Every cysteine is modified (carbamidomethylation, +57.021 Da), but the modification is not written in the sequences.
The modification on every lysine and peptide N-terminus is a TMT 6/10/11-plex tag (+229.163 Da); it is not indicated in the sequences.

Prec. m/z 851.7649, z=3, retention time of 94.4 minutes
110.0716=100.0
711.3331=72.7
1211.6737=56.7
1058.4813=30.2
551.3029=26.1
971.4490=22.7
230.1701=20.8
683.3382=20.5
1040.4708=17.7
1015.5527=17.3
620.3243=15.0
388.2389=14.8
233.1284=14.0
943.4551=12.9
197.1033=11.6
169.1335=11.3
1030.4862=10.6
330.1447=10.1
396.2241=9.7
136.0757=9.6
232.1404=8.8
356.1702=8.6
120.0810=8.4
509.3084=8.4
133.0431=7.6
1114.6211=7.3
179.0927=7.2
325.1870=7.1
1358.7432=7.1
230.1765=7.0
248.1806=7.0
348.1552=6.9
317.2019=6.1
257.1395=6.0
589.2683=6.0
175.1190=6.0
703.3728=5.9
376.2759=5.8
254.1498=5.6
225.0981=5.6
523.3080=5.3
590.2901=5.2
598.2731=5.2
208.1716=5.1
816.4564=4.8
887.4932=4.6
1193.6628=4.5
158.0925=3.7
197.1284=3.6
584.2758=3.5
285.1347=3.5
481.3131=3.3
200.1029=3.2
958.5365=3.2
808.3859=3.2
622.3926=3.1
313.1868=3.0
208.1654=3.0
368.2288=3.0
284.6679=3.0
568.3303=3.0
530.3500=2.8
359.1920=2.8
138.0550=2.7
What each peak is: 175.1190 y1 +R, 232.1404 y2 +G, 590.2901 y5 +TQE, 703.3728 y6 +L, 816.4564 y7 +L, 887.4932 y8 +A, 958.5365 y9 +A, 1015.5527 y10 +G, 1114.6211 y11 +V, 1211.6737 y12 +P, 1358.7432 y13 +F, 317.2019 b1 +S, 388.2389 b2 +A, 551.3029 b3 +Y, 711.3331 b4 +C, 808.3859 b5 +P, 971.4490 b6 +Y, 1058.4813 b7 +S, 598.2731 b8^2+ +H, 158.0925 y1-NH3, 1193.6628 y12-H2O, 1040.4708 b7-H2O, 589.2683 b8-H2O^2+, 523.3080 a3, 683.3382 a4, 943.4551 a6, 1030.4862 a7, 169.1335 internal PV-CO, 197.1033 internal SH-CO, 197.1284 internal PV, 200.1029 internal GAA, 225.0981 internal SH, 254.1498 internal PVG, 257.1395 internal HF-CO, 285.1347 internal HF, 313.1868 internal GAAL, 325.1870 internal PVGA, 330.1447 internal PYS-H2O, 348.1552 internal PYS, 396.2241 internal PVGAA, 509.3084 internal PVGAAL, 110.0716 imm. H, 120.0810 imm. F, 133.0431 imm. C(cam), 136.0757 imm. Y, 230.1701 whole tag
Suggested sequence: SAYCPYSHFPVGAALLTQEGR (0.99)
Mods: only the fixed ones
Elemental formula: C112[13C]4H174N29[15N]O33S
Theoretical neutral mass: 2552.2685 Da
Mass error: +1.7 ppm
Precursor neutral mass: 2552.273 Da
Order not fixed by the main ion series: T17-E19

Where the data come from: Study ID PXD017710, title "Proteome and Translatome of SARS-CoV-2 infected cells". Organism of origin: Homo sapiens. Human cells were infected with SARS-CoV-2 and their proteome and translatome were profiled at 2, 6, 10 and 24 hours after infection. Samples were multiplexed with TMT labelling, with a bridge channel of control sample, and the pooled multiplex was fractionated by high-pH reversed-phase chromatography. Sample conditions: run type: fraction series; material: cells; fraction: 6. Protease for the digest: trypsin. Which instrument and fragmentation? Q Exactive HF and HCD.